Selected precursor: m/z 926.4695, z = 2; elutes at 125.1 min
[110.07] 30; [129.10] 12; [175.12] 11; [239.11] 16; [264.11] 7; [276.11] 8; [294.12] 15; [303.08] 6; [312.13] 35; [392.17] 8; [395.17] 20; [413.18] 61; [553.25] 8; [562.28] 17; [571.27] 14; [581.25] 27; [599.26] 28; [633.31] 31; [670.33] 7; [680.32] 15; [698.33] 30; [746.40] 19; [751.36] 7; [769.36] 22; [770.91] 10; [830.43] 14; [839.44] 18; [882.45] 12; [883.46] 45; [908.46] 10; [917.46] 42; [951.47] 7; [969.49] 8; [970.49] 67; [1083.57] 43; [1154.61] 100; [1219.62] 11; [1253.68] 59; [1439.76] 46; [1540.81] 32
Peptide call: SSHTWVALSHIAGLCNR
Match confidence: 0.99
Molecular formula: C80H126N26O23S
Calculated mass: 1850.9210 Da
Bond coverage: 13 of 16
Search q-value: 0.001
Protein: Sodium/potassium-transporting ATPase subunit alpha-3 (ATP1A3, P13637)
Organism: Homo sapiens
Order not fixed by the main ion series: G13-L14, C15-N16
Ions assigned: y11 = 1154.61, y9 = 970.49, b4 = 413.18, y12 = 1253.68, y13 = 1439.76, y8 = 883.46, y10 = 1083.57, p-H2O++ = 917.46, b3 = 312.13, y14 = 1540.81, y6 = 633.31, b6 = 698.33, Imm-H = 110.07, b5 = 599.26, b5-H2O = 581.25, b7 = 769.36, b4-H2O = 395.17, y7 = 746.40, y15++ = 839.44, y5 = 562.28, internal HT = 239.11, b3-H2O = 294.12, b6-H2O = 680.32, y15-H2O++ = 830.43, a5 = 571.27, b8 = 882.45, y1 = 175.12, b11 = 1219.62, y14++ = 770.91, b9 = 969.49, y3 = 392.17, b7-H2O = 751.36, b9-H2O = 951.47, a6 = 670.33

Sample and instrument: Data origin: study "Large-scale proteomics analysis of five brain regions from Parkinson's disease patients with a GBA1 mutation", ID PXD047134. Sample: Homo sapiens. The digesting enzyme was trypsin. These are HCD spectra acquired on Q Exactive HF.